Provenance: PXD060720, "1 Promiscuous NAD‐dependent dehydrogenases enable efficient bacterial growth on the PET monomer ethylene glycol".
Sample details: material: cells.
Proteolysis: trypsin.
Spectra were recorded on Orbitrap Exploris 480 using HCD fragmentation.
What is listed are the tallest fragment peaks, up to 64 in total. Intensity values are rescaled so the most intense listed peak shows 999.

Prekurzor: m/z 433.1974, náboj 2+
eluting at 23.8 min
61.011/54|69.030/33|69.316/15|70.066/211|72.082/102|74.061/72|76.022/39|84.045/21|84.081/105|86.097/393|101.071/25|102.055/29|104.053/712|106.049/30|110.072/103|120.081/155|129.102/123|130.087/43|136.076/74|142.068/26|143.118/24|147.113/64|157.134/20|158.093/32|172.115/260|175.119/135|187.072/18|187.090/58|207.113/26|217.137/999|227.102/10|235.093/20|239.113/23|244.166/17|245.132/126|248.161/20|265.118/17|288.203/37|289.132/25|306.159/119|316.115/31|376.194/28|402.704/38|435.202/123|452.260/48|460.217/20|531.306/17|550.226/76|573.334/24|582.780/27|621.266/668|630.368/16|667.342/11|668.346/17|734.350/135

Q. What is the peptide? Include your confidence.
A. MIADEMR
Chance of being right: 0.99

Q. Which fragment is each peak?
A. E-H2O immonium = 84.045, L/I immonium = 86.097, E immonium = 102.055, M immonium = 104.053, y1-NH3 = 158.093, y1 = 175.119, int(AD) = 187.072, a2 = 217.137, b2 = 245.132, y2-NH3 = 289.132, y2 = 306.159, int(ADE) = 316.115, y3 = 435.202, y4 = 550.226, y5 = 621.266, y6 = 734.350

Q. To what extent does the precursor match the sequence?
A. Since the calculated m/z is 433.1990, the error works out to -3.6 ppm.

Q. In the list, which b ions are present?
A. b2.